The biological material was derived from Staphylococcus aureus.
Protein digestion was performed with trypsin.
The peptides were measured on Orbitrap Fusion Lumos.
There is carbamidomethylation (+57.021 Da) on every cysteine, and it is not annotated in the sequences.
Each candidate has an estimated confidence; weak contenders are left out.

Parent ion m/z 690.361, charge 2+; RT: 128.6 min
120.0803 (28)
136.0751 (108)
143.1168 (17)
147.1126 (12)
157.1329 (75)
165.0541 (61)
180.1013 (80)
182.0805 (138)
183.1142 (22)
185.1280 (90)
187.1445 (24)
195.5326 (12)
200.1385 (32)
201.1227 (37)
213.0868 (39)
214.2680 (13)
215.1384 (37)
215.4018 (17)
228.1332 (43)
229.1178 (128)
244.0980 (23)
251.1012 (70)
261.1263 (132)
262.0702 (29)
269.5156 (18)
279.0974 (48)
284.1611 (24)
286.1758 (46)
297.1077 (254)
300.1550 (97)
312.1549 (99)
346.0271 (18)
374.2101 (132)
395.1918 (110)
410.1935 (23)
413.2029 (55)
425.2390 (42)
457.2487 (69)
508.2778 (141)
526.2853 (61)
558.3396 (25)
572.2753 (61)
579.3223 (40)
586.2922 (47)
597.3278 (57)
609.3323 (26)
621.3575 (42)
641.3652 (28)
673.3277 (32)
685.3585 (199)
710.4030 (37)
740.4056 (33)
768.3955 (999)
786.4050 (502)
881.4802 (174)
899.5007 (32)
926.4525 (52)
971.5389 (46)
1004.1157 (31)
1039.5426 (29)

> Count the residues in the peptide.
It has 12 residues.

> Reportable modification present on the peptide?
Yes. To be listed: oxidation on M2.

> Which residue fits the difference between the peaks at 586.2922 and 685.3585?
The two peaks differ by 99.0663; this matches valine (V), residue mass 99.0684.

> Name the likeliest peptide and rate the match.
IM[Oxidation]LPDVTIALDY
Reliability: confident
Other possibilities: none

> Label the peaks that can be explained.
mz,ion
136.0751,imm Y
157.1329,int IA-CO
182.0805,y1
183.1142,int VT-H2O
185.1280,int IA
187.1445,int TI-CO
201.1227,int VT
213.0868,int PD
215.1384,int TI
229.1178,int LD
261.1263,b2
279.0974,y2-H2O
286.1758,int TIA
297.1077,y2
300.1550,int ALD
312.1549,int PDV
374.2101,b3
410.1935,y3
413.2029,int PDVT
425.2390,int LPDV
526.2853,int PDVTI
586.2922,b5
597.3278,int PDVTIA
621.3575,b6-CH4SO
685.3585,b6
768.3955,b7-H2O
786.4050,b7
881.4802,b8-H2O